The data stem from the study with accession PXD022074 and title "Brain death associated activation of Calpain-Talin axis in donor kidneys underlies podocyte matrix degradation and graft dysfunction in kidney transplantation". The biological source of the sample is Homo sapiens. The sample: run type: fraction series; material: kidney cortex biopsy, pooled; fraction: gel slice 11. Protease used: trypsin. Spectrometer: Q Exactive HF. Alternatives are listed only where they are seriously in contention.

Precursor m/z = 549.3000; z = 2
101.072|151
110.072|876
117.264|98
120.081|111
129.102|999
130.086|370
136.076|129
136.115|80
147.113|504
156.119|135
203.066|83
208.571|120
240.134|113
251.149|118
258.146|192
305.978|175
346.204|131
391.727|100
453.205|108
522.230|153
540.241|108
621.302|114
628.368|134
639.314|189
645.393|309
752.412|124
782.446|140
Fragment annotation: y1 = 147.113 | y3 = 346.204 | y6 = 645.393 | y7 = 782.446 | y7++ = 391.727 | b2 = 203.066 | b4 = 453.205 | b5 = 540.241 | b6 = 639.314 | y1-H2O = 129.102 | y1-NH3 = 130.086 | y2-NH3 = 258.146 | y6-NH3 = 628.368 | b5-H2O = 522.230 | b6-H2O = 621.302 | internal LH = 251.149 | imm. Q = 101.072 | imm. H = 110.072
Peptide: SDLHSVLAQK
Estimated confidence: very strong
Modifications: none; Formula: C47H80N14O16; Error: -2.0 ppm; Backbone bonds with an ion: 7 of 9; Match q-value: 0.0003; Protein match: Autophagy-related protein 16-1 (ATG16L1, Q676U5); Residues: 46-55; Residues whose order the peaks leave open: S1-D2, A8-Q9